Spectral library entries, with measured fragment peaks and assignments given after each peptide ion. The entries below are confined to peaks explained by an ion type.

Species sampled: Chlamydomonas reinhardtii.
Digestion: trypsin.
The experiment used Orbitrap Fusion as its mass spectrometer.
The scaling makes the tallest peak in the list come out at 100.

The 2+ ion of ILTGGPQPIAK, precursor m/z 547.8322
130.086 9 <y1-NH3>, 199.180 90 <a2>, 226.118 11 <internal PQ>, 227.175 47 <b2>, 328.223 10 <b3>, 355.712 8 <y7(2+)>, 425.742 21 <y9-H2O(2+)>, 428.286 49 <y4>
434.748 18 <y9(2+)>, 538.825 43 <p-H2O(2+)>, 653.397 16 <y6>, 710.420 11 <y7>, 767.440 55 <y8>, 868.488 100 <y9>, 981.571 11 <y10>
Confidence: 0.99

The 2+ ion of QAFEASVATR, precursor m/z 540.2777
120.081 37 <imm. F>, 175.119 14 <y1>, 200.103 12 <b2>, 277.118 18 <internal FE>, 531.272 100 <p-H2O(2+)>, 533.304 30 <y5>, 604.342 38 <y6>, 715.376 14 <y7-H2O>
733.382 15 <y7>, 880.450 34 <y8>
Confidence: 0.99

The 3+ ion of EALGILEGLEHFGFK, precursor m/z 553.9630
129.102 16 <y1-H2O>, 143.118 50 <internal LG-CO>, 171.113 36 <internal LG>, 173.092 31 <a2>, 183.076 25 <b2-H2O>, 201.087 30 <b2>, 215.139 48 <internal LE-CO>, 243.134 24 <internal LE>
284.196 22 <internal LGI>, 296.160 39 <b3-H2O>, 300.155 31 <internal LEG>, 353.182 63 <b4-H2O>, 467.742 40 <y8(2+)>, 498.270 40 <y4>, 523.259 48 <y9-H2O(2+)>, 532.263 39 <y9(2+)>
588.807 100 <y10(2+)>, 635.330 40 <y5>, 673.859 58 <y12(2+)>, 764.373 38 <y6>, 934.478 76 <y8>, 1063.520 53 <y9>, 1176.603 27 <y10>
Confidence: 0.99